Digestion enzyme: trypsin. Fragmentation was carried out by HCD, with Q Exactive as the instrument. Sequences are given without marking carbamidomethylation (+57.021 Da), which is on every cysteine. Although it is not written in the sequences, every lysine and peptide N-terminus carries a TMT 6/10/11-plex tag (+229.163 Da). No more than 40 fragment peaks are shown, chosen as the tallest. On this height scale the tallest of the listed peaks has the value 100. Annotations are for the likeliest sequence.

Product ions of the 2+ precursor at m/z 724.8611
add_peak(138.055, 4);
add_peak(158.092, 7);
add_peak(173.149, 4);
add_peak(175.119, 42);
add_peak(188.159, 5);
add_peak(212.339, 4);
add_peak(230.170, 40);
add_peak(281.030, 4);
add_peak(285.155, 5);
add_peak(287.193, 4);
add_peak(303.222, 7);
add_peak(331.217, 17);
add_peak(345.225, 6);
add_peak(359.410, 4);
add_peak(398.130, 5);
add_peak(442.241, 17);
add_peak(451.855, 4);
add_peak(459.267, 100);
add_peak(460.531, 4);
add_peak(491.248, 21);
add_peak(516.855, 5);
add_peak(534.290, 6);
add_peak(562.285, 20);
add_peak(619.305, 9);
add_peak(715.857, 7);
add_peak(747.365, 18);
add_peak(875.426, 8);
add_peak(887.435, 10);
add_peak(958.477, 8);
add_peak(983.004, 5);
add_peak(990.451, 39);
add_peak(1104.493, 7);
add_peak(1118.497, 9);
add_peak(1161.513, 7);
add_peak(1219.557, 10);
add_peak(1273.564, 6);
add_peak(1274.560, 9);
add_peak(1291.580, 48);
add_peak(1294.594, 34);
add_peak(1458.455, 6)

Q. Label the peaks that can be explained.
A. 459.267 -> y4, 175.119 -> y1, 230.170 -> cleaved tag, 990.451 -> b7, 491.248 -> b2, 562.285 -> b3, 747.365 -> b5, 331.217 -> b1, 442.241 -> y4-NH3, 887.435 -> y8, 1118.497 -> y10, 619.305 -> b4, 958.477 -> y9, 875.426 -> b6, 1161.513 -> b9, 158.092 -> y1-NH3, 303.222 -> a1, 715.857 -> p-H2O^2, 1104.493 -> b8, 534.290 -> a3, 345.225 -> y3, 285.155 -> internal-NGI

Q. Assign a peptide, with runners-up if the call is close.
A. TCAGQQDNGIR, near certain

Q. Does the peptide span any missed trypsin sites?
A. No missed sites.

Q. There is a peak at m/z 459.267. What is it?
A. The peak at m/z 459.267 is the ion y4, which here means the last 4 residues (NGIR), charge 1+.

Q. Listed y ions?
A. y1, y3, y4, y8, y9 and y10.

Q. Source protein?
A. Cartilage intermediate layer protein 1 (CILP, O75339), residues 436 to 446.